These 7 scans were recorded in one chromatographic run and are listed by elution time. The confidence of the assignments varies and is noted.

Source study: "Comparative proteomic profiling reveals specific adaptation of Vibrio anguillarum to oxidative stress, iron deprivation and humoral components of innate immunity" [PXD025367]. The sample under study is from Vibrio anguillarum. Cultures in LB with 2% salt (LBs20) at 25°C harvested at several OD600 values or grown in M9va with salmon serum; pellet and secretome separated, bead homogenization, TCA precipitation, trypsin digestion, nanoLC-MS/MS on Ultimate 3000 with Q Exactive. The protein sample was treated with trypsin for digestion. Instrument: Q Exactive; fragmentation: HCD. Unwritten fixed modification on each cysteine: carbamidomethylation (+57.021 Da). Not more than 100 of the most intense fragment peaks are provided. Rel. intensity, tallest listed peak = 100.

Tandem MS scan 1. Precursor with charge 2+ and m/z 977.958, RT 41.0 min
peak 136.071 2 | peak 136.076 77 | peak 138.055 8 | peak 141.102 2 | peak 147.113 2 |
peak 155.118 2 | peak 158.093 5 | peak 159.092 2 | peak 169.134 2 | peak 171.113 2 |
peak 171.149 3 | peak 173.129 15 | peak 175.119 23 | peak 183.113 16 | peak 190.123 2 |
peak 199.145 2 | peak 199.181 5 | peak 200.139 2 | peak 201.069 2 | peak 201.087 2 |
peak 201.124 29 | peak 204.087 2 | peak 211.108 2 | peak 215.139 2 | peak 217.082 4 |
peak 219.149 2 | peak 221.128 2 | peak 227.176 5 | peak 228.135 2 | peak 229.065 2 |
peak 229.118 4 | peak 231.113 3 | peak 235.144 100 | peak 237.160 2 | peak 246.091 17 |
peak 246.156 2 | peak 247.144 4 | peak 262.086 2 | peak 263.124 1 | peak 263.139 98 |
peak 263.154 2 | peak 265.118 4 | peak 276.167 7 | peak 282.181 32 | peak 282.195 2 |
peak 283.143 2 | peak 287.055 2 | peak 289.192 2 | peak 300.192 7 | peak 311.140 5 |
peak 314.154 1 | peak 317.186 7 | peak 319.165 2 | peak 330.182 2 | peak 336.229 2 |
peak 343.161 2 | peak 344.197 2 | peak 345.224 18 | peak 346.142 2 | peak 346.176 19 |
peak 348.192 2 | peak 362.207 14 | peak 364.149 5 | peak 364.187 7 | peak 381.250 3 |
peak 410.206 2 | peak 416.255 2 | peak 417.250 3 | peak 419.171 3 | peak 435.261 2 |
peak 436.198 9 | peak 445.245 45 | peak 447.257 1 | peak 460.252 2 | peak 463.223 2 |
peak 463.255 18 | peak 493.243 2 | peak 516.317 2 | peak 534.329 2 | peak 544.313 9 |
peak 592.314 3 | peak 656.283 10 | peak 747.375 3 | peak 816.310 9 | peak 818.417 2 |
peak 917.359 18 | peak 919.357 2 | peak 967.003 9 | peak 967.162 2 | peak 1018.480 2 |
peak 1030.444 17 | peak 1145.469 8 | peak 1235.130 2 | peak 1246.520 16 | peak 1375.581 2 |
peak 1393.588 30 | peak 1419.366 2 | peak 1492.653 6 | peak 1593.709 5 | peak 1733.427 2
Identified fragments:
136.076,imm. Y
158.093,y1-NH3
171.149,int. VV-CO
173.129,int. VT-CO
175.119,y1
183.113,int. VT-H2O
199.145,int. VV
201.124,int. VT
215.139,int. IT
217.082,int. TD
219.149,int. VF-CO
229.118,int. DI
235.144,a2
247.144,int. VF
262.086,int. TC
263.139,b2
276.167,y2
282.181,int. VVT-H2O
300.192,int. VVT
330.182,int. TVF-H2O
344.197,b3-H2O
346.142,int. FTD-H2O
348.192,int. TVF
362.207,b3
364.149,int. FTD
419.171,y3-NH3
435.261,a4
436.198,y3
445.245,b4-H2O
447.257,int. VTVF
463.255,b4
544.313,b5-H2O
656.283,y5
816.310,y6
917.359,y7
1030.444,y8
1145.469,y9
1246.520,y10
1375.581,y11-H2O
1393.588,y11
1492.653,y12
1593.709,y13
Likeliest peptide: YVVTVFTDITCGYCTR (prob. 99%)
Theoretical neutral mass: 1953.8965 Da; Stretches of unproven order: Y1-V2, G12-Y13

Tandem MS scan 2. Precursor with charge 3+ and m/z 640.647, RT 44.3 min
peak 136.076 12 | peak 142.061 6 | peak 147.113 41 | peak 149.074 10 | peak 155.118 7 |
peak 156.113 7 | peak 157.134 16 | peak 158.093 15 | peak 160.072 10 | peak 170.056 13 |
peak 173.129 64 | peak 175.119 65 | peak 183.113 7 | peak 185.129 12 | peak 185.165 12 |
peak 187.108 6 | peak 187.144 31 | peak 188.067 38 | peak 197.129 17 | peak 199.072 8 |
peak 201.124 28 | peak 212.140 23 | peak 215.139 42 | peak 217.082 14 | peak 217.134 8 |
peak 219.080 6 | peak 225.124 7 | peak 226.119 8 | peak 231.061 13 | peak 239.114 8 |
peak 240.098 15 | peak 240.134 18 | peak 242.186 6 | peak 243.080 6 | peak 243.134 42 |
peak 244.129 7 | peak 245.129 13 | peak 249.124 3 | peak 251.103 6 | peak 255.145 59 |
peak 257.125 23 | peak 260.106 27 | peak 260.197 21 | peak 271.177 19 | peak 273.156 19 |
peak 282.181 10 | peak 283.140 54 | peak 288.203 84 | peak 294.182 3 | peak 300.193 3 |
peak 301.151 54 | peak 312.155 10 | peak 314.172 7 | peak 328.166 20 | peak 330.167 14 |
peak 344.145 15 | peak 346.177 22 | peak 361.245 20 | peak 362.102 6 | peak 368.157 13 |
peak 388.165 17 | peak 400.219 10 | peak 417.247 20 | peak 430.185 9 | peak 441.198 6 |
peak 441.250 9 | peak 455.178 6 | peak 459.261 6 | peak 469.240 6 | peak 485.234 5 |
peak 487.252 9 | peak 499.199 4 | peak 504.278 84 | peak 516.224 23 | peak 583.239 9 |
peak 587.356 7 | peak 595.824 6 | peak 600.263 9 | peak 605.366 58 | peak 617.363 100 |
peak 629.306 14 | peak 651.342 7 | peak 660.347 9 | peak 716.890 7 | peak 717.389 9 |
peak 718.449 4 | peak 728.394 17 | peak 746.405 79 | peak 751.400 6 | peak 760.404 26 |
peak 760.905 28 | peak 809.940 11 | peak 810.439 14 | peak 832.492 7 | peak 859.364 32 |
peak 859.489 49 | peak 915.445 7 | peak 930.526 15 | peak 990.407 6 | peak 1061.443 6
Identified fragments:
158.093,y1-NH3
175.119,y1
243.080,b2-NH3
244.129,y4-NH3^2
260.106,b2
271.177,y2-NH3
288.203,y2
312.155,int. EIS-H2O
314.172,int. ALE
330.167,int. EIS
344.145,int. LDD
362.102,int. DDM
388.165,b3
400.219,y3-NH3
417.247,y3
485.234,int. QQLD
487.252,y4-NH3
499.199,b4-NH3
504.278,y4
516.224,b4
617.363,y5
629.306,b5
728.394,y6-H2O
746.405,y6
859.364,b7
859.489,y7
930.526,y8
990.407,b8
1061.443,b9
Likeliest peptide: MQQQLDDMALEISELR (prob. 99%)
Theoretical neutral mass: 1918.9128 Da; Species: Vibrio anguillarum; Stretches of unproven order: M1-Q2

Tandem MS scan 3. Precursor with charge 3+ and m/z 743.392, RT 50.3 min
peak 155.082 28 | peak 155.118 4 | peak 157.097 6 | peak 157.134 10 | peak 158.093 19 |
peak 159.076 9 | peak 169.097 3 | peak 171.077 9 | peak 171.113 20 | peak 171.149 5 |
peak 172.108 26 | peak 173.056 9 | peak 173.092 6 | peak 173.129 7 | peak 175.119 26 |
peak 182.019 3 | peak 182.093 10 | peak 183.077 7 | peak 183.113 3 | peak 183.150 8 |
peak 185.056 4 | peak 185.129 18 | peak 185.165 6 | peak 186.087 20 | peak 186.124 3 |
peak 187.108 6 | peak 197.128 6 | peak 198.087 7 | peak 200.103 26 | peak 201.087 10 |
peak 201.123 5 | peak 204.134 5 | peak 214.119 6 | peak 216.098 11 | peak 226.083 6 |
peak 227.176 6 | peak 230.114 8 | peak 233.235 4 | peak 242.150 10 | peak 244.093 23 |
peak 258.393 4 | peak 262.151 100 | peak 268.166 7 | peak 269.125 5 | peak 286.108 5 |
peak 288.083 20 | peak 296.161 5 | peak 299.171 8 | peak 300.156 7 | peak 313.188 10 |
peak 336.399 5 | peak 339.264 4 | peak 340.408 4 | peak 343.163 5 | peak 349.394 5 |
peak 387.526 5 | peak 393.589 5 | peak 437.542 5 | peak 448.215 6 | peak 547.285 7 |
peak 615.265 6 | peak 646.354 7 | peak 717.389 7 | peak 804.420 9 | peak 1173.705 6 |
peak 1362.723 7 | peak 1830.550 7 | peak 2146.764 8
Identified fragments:
157.134,int. AI-CO
158.093,y1-NH3
159.076,int. AS
171.113,int. VA
172.108,a2
173.092,int. AE-CO
173.129,int. LS-CO
175.119,y1
182.093,b2-H2O
183.077,b2-NH3
183.113,int. LS-H2O
185.129,int. AI
186.124,int. VN-CO
200.103,b2
201.087,int. AE
201.123,int. LS
214.119,int. VN
216.098,y4-NH3^2
226.083,int. NE-H2O
230.114,int. AAS
242.150,int. GAL
244.093,int. NE
262.151,y2
296.161,b3-NH3
300.156,int. VAE
313.188,b3
343.163,int. EVN
448.215,y4
547.285,y5
646.354,y6
717.389,y7
804.420,y8
Likeliest peptide: QAIVAEVNEAASGALSAVVADSR (prob. 90%)
Theoretical neutral mass: 2227.1444 Da; Species: Vibrio anguillarum; Stretches of unproven order: Q1-A2, V4-L15, A20-D21

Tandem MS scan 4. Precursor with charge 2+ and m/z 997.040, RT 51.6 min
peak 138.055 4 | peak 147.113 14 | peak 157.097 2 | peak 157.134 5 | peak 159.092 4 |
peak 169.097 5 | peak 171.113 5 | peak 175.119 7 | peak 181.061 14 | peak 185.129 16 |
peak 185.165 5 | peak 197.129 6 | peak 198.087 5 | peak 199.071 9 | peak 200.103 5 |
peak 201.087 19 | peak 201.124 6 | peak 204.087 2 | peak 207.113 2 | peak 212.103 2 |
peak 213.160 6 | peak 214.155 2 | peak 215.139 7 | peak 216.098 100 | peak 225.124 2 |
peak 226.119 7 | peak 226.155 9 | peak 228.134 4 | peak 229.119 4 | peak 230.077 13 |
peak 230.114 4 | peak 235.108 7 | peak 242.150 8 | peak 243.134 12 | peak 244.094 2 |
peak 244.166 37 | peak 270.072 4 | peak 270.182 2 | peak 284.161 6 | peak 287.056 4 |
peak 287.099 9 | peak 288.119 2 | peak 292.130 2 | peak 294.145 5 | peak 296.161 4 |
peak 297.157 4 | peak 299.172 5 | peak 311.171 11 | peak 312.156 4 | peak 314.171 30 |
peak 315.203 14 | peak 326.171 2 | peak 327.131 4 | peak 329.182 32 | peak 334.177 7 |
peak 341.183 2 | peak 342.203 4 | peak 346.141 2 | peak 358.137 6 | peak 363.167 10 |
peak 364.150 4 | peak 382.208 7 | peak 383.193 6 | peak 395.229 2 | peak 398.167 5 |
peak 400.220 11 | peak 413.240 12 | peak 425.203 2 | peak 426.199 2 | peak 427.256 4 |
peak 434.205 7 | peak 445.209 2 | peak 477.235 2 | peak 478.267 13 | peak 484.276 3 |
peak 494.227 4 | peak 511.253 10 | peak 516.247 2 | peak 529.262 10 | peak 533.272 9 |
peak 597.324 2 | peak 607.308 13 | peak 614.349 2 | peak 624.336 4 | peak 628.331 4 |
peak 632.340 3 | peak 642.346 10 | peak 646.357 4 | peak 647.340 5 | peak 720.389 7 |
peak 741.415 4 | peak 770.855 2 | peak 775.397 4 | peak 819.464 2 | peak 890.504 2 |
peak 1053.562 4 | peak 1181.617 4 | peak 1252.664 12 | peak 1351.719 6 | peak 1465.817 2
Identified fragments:
147.113,y1
157.134,int. IA-CO
169.097,int. AP
171.113,int. VA
185.129,int. IA
185.165,int. LV-CO
198.087,b2-H2O
199.071,b2-NH3
200.103,int. AQ
201.087,int. AE
207.113,int. YA-CO
213.160,int. LV
214.155,int. QI-CO
215.139,int. EL-CO
216.098,b2
225.124,int. EL-H2O
226.155,y2-H2O
235.108,int. YA
242.150,int. QI
243.134,int. EL
244.166,y2
292.130,int. QY
296.161,int. IAE-H2O
299.172,int. VAQ
311.171,b3-H2O
312.156,b3-NH3
314.171,int. IAE
315.203,y3
329.182,b3
334.177,int. YAV
342.203,int. ELV
346.141,int. EYA-H2O
363.167,int. AQY
364.150,int. EYA
382.208,b4-H2O
383.193,b4-NH3
400.220,b4
413.240,int. AELV
427.256,int. IAEL
434.205,int. AQYA
477.235,int. IEYA
478.267,y4
511.253,b5-H2O
529.262,b5
607.308,y5
614.349,a6
624.336,b6-H2O
642.346,b6
720.389,y6
741.415,b7
819.464,y7
890.504,y8
1053.562,y9
1181.617,y10
1252.664,y11
1351.719,y12
Likeliest peptide: SQIAELVAQYAVIEYAPK (prob. 99%)
Theoretical neutral mass: 1992.0568 Da; Stretches of unproven order: S1-Q2

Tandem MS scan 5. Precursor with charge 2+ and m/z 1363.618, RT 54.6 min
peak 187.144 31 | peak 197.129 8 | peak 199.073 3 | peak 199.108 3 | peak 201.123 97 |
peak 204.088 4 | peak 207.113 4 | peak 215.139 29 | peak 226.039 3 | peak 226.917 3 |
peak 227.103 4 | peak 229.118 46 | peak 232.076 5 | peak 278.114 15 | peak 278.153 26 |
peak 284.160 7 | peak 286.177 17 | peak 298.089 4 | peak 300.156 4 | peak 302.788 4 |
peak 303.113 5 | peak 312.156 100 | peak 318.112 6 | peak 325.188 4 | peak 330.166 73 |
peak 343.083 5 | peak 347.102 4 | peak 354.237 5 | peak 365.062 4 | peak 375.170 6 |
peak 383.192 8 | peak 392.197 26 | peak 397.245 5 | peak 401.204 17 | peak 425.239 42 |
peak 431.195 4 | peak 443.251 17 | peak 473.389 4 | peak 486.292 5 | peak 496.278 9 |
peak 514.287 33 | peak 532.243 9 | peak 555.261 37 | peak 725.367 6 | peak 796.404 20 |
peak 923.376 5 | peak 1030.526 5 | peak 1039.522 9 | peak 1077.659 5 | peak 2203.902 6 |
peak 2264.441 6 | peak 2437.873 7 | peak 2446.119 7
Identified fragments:
187.144,int. IT-CO
197.129,int. IT-H2O
201.123,a2
215.139,int. IT
229.118,b2
232.076,int. CA
278.114,int. YN
278.153,y2
286.177,int. TLA
303.113,int. CAA
312.156,b3-H2O
318.112,int. AMD
330.166,b3
347.102,int. DCA
375.170,y3-NH3
392.197,y3
425.239,b4-H2O
431.195,int. LAMD
443.251,b4
486.292,a5
496.278,b5-H2O
514.287,b5
555.261,y4
725.367,y6
796.404,y7
1039.522,y9
Likeliest peptide: DITLAMDCAASEFFDKDAGIYNMK (prob. 90%)
Theoretical neutral mass: 2725.2074 Da; Species: Vibrio anguillarum; Stretches of unproven order: D1-I2, M6-D15, K16-D17, G19-I20, M23-K24

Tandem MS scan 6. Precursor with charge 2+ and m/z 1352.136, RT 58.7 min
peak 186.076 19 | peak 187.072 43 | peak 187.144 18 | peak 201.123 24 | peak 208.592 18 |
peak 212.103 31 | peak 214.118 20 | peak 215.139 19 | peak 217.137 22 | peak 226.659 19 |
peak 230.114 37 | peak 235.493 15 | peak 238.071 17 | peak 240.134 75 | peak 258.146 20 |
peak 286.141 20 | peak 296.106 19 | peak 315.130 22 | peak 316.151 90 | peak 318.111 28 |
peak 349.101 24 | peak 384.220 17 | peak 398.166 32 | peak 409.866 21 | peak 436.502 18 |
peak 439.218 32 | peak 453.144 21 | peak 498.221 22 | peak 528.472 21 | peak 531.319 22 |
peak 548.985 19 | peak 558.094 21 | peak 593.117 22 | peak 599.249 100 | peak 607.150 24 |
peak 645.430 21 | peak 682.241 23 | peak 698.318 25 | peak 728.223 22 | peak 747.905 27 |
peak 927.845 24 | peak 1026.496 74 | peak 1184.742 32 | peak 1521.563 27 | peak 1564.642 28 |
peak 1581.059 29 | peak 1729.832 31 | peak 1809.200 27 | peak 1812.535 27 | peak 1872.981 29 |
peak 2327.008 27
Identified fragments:
258.146,y2-H2O
315.130,int. GEQ
316.151,b3
318.111,int. MGE
349.101,int. CGM
439.218,y3
453.144,int. CYE
599.249,y4
698.318,y5
1026.496,y9
Likeliest peptide: SDLMGEQTILCGMLQAGSIVCYEK (prob. 60%) / another sequence or form (prob. 40%)

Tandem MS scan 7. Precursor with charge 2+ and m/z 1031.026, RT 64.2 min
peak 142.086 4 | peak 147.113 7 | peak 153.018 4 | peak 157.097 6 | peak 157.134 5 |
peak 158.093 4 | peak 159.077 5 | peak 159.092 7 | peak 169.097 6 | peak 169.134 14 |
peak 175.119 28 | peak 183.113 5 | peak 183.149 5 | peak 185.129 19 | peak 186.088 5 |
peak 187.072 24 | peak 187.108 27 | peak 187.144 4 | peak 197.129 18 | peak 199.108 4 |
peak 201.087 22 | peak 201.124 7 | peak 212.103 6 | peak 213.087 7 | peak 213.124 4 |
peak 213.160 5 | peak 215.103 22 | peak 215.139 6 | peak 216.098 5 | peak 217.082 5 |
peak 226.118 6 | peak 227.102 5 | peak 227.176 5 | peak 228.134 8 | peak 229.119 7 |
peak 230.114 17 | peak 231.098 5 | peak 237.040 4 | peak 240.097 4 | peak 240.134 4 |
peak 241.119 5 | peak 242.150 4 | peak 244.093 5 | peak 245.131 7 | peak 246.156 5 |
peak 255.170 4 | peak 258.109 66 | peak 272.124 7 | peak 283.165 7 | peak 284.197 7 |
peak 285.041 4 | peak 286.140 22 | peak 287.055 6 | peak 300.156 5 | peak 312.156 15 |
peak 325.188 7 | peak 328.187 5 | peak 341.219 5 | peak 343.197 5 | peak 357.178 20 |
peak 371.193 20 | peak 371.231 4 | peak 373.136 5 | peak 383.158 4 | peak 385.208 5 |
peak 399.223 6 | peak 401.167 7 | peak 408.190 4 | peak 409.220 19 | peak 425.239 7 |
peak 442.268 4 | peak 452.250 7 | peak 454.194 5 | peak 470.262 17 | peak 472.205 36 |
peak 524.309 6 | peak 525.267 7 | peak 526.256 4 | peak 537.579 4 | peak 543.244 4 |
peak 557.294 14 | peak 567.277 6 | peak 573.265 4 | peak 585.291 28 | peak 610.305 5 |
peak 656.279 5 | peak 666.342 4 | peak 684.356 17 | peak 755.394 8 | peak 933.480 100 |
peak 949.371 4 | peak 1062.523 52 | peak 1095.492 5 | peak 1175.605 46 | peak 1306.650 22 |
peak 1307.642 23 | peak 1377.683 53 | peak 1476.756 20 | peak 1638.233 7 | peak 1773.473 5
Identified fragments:
157.097,int. VG
157.134,int. AL-CO
158.093,y1-NH3
159.077,int. GE-CO
169.134,int. PV-CO
175.119,y1
185.129,int. AL
187.072,int. GE
187.108,a2
197.129,int. PV
199.108,int. EP-CO
201.087,int. EA
213.160,int. LV
215.103,b2
227.102,int. EP
228.134,int. VQ
240.097,int. GEA-H2O
245.131,int. ML
246.156,y2
258.109,int. GEA
272.124,b3
284.197,int. ALV
286.140,int. VGE
325.188,int. PVQ
357.178,int. VGEA
371.193,int. GEAL
383.158,b4-H2O
401.167,b4
409.220,y3
454.194,b5-H2O
472.205,b5
525.267,int. PVQAE
557.294,a6
567.277,b6-H2O
585.291,b6
666.342,b7-H2O
684.356,b7
755.394,b8
933.480,y8
1062.523,y9
1175.605,y10
1306.650,y11
1307.642,y11 iso1
1377.683,y12
1476.756,y13
Likeliest peptide: DVGEALVAMLEPVQAEYAR (prob. 99%)
Theoretical neutral mass: 2060.0248 Da; Species: Vibrio anguillarum; Stretches of unproven order: D1-V2, P12-E16